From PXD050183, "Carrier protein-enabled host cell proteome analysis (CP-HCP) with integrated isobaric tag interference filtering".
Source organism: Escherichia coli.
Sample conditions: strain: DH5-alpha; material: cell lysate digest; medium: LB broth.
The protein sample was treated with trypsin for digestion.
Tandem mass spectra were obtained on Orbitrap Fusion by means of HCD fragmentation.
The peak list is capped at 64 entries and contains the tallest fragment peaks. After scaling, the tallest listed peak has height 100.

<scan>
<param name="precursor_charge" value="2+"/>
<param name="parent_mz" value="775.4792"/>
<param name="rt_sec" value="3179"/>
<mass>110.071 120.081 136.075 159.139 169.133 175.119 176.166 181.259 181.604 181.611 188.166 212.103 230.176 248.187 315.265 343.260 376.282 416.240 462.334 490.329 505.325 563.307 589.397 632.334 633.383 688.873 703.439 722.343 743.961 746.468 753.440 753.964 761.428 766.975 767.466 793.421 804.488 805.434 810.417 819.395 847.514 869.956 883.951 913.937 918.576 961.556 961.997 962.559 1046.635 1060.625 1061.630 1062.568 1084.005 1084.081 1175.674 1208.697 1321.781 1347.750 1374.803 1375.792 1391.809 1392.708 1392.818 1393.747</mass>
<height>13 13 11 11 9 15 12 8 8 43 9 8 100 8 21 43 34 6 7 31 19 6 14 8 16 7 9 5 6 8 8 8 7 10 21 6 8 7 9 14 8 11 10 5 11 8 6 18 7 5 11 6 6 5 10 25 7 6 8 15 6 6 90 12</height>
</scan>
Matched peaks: 376.282: y1 +K(tmt) | 505.325: y2 +E | 633.383: y3 +Q | 746.468: y4 +L | 847.514: y5 +T | 961.556: y6 +N | 1060.625: y7 +V | 343.260: b1 +(tmt)-L | 490.329: b2 +F | 589.397: b3 +V | 703.439: b4 +N | 804.488: b5 +T | 315.265: a1 | 462.334: a2 | 766.975: precursor-NH3 2+ | 120.081: immonium F
Suggested sequence: (tmt)-LFVNTLQEK(tmt)
Certainty: high, 99%
Formula: C66[13C]8H122N14[15N]2O19 | Explained intensity: 28% | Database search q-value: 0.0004 | From protein: Aspartate aminotransferase (aspC, P00509) | Protein positions: 324-332 | Organism: Escherichia coli | Precursor neutral mass: 1548.944 Da | Stretches of unproven order: none